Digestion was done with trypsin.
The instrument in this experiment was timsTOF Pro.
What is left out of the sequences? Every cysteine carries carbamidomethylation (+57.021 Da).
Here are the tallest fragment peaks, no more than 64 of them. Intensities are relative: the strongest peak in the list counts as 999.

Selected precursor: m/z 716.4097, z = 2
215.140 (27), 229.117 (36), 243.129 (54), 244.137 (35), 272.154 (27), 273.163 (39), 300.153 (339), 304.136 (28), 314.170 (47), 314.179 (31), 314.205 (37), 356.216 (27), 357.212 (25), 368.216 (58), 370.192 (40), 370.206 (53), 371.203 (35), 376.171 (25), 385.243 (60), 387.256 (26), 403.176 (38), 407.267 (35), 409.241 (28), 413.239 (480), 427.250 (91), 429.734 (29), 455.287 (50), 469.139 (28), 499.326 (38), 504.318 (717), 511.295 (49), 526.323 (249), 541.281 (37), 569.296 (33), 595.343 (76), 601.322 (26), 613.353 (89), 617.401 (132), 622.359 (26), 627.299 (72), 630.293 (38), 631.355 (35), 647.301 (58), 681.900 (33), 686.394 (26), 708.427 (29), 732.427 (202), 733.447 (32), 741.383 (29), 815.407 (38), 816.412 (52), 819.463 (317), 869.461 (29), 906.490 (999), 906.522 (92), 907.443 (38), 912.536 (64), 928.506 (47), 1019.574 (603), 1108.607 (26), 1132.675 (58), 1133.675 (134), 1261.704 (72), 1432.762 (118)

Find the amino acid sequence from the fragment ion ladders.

With a charge of 2+, the precursor at m/z 716.4097 amounts to 1430.805 Da as a neutral molecule.

With water plus a proton (19.018) as the starting point, the y ladder from the C-terminus reads:
y ion 407.267: +388.249 = a gap, not read here
y ion 504.318: +97.051 = P
y ion 617.401: +113.083 = L/I
y ion 732.427: +115.026 = D
y ion 819.463: +87.036 = S
y ion 906.490: +87.027 = S
y ion 1019.574: +113.084 = L/I
y ion 1261.704: +242.130 = tentatively E + L/I, or K + N, order unknown
MH+ exceeds the last y ion by 170.11, corresponding to tentatively A + V, or G + L/I, order unknown

Beginning at a proton (1.007), read the b ions from the N-terminus:
b ion 300.153: +299.146 = tentatively L/I + W, order unknown
b ion 413.239: +113.086 = L/I
b ion 526.323: +113.084 = L/I
b ion 613.353: +87.030 = S
b ion 815.407: +202.054 = tentatively D + S, order unknown
b ion 928.506: +113.099 = L/I

Between the cleavages of b 300.153 and y 1261.704, by the precursor mass: 129.04 = E

From these steps alone: <170.11>ELLSSDLP<388.249>. L = Leu or Ile.

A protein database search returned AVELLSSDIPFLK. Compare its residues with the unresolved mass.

170.11 Da is AV, whose residues add up to 170.106.
388.249 Da is FLK, whose residues add up to 388.247.
The peptide's calculated mass is 1430.802 Da.

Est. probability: 99%
Fragment annotation: 407.267 [y(3)+] | 504.318 [y(4)+] | 617.401 [y(5)+] | 732.427 [y(6)+] | 819.463 [y(7)+] | 906.490 [y(8)+] | 1019.574 [y(9)+] | 1261.704 [y(11)+] | 631.355 [y(11)++] | 300.153 [b(3)+] | 413.239 [b(4)+] | 526.323 [b(5)+] | 613.353 [b(6)+] | 815.407 [b(8)+] | 928.506 [b(9)+] | 595.343 [b(6)-H2O+] | 385.243 [a(4)+] | 229.117 [int. VE] | 314.205 [int. LLS] | 356.216 [int. ELL] | 455.287 [int. VELL]